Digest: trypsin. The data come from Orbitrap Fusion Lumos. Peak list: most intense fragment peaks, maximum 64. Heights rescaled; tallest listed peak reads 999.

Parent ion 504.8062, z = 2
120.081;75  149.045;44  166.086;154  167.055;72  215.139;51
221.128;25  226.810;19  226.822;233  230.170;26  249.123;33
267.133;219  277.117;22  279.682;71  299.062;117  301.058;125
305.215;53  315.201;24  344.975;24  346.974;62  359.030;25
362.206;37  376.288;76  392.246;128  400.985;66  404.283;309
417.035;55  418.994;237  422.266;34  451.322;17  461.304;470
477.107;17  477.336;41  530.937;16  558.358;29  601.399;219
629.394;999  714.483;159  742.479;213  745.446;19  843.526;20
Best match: [TMTpro]-VGPALTF (99%)
PTMs: a TMTpro tag on the N-terminus; Chemical formula: C42[13C]7H78N8[15N]2O12; Calculated mass: 1007.5976 Da; Intensity explained: 67%; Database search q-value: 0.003; Neutral mass: 1007.598 Da; Peptide ends: one end was not made by the enzyme; Order not fixed by the main ion series: none
Peak annotations: 166.086 (y1), 267.133 (y2), 404.283 (b1), 461.304 (b2), 558.358 (b3), 629.394 (b4), 742.479 (b5), 843.526 (b6), 249.123 (y2-H2O), 362.206 (y3-H2O), 376.288 (a1), 601.399 (a4), 714.483 (a5), 215.139 (int LT), 120.081 (imm F), 305.215 (tag ion)